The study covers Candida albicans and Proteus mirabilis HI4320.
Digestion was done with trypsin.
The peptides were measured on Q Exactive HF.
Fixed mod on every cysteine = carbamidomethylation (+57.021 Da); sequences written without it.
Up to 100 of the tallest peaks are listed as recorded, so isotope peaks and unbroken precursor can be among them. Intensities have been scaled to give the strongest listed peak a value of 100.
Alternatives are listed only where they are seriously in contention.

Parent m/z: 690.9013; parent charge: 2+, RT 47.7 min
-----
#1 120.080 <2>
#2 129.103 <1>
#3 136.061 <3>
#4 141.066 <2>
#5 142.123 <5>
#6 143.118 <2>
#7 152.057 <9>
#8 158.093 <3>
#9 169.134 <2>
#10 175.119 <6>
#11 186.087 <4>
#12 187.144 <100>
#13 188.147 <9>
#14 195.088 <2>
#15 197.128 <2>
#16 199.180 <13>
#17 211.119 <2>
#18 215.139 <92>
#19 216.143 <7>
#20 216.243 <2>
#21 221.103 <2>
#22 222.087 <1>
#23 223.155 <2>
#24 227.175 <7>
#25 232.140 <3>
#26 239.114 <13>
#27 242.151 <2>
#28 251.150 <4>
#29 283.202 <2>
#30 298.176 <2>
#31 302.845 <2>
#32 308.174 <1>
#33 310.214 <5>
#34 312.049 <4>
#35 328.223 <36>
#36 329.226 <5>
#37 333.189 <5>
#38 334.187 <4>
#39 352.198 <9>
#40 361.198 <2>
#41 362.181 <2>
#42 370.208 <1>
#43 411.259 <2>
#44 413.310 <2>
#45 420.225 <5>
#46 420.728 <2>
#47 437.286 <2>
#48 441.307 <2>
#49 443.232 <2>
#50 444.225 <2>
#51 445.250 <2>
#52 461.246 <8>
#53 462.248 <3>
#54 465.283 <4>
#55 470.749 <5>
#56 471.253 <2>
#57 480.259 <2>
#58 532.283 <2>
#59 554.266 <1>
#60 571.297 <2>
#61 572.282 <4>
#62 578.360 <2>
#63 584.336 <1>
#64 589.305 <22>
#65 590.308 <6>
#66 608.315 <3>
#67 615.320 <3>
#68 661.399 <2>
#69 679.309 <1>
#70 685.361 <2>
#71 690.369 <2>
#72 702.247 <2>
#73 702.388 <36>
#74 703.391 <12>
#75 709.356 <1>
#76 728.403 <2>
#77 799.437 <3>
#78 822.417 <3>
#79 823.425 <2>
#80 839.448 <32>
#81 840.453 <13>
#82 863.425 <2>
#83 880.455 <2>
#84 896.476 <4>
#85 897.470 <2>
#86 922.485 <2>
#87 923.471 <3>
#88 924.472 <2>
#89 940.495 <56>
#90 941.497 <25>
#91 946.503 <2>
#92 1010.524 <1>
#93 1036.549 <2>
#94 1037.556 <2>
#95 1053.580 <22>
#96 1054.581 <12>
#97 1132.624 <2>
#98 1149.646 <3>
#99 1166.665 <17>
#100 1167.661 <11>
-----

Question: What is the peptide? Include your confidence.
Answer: TILITHLQQTGR - high, 99%

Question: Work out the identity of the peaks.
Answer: 187.144 (a2), 215.139 (b2), 940.495 (y8), 328.223 (b3), 702.388 (y6), 839.448 (y7), 941.497 (y8 isotope), 589.305 (y5), 1053.580 (y9), 1166.665 (y10), 199.180 (IL-CO internal), 239.114 (TH internal), 840.453 (y7 isotope), 703.391 (y6 isotope), 1054.581 (y9 isotope), 1167.661 (y10 isotope), 188.147 (a2 isotope), 352.198 (ITH internal), 461.246 (y4), 216.143 (b2 isotope), 227.175 (IL internal), 175.119 (y1), 590.308 (y5 isotope), 470.749 (y8++), 420.225 (y7++), 329.226 (b3 isotope), 310.214 (b3-H2O), 333.189 (y3), 465.283 (LITH internal), 572.282 (y5-NH3), 251.150 (HL internal), 334.187 (ITH-H2O internal), 158.093 (y1-NH3), 923.471 (y8-NH3), 232.140 (y2), 822.417 (y7-NH3), 462.248 (y4 isotope), 480.259 (THLQ internal), 571.297 (y5-H2O), 922.485 (y8-H2O), 661.399 (b6-H2O), 420.728 (y7++ isotope), 924.472 (y8-NH3 isotope), 444.225 (y4-NH3), 685.361 (y6-NH3), 223.155 (HL-CO internal), 471.253 (LQQT internal), 441.307 (b4), 221.103 (TH-H2O internal), 1036.549 (y9-NH3), 197.128 (b2-H2O), 823.425 (y7-NH3 isotope), 1037.556 (y9-NH3 isotope), 413.310 (a4), 211.119 (TH-CO internal), 443.232 (y4-H2O), 242.151 (LQ internal), 370.208 (LQQ internal)

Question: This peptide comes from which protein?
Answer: Curli production assembly/transport component CsgG (PMI2888, B4EZJ0, Proteus mirabilis), residues 79 to 90.

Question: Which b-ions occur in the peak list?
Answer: b2, b3 and b4.

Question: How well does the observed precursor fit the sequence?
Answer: m/z calculated: 690.9015. Resulting error: -0.3 ppm.